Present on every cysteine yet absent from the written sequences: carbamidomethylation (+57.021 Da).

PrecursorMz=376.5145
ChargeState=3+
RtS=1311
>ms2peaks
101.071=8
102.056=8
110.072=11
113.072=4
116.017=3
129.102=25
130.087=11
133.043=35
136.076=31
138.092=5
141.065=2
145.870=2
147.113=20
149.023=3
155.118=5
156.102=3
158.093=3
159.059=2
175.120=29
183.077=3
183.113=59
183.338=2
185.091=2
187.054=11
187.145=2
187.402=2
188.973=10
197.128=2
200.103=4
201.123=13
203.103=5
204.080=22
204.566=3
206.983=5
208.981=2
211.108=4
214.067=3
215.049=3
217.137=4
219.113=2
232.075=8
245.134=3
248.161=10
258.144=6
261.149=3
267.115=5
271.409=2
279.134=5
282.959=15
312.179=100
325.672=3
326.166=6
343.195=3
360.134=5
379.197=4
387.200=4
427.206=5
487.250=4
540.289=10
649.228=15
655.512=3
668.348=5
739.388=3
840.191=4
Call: EVCAQLDHR
Match probability: 99%
Next best: none
Modifications: only the fixed ones
Molecular formula: C45H74N16O16S
Error: +2.4 ppm
Share of listed intensity explained: 41%
Cleavages seen: 6 of 8
Protein match: 6-carboxy-5,6,7,8-tetrahydropterin synthase (queD, A0A0B7GTC4)
Ion assignments:
175.120: y1
312.179: y2
427.206: y3
540.289: y4
668.348: y5
739.388: y6
158.093: y1-17
325.672: y5-18(2+)
326.166: y5-17(2+)
211.108: b2-18
102.056: a1
201.123: a2
360.134: int CAQ
101.071: imm Q
110.072: imm H
133.043: imm C(cam)

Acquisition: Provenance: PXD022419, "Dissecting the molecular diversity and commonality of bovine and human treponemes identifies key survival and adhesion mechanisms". Conditions of this sample: material: cell pellet. Proteolysis was carried out with trypsin. The mass spectrometer was Q Exactive.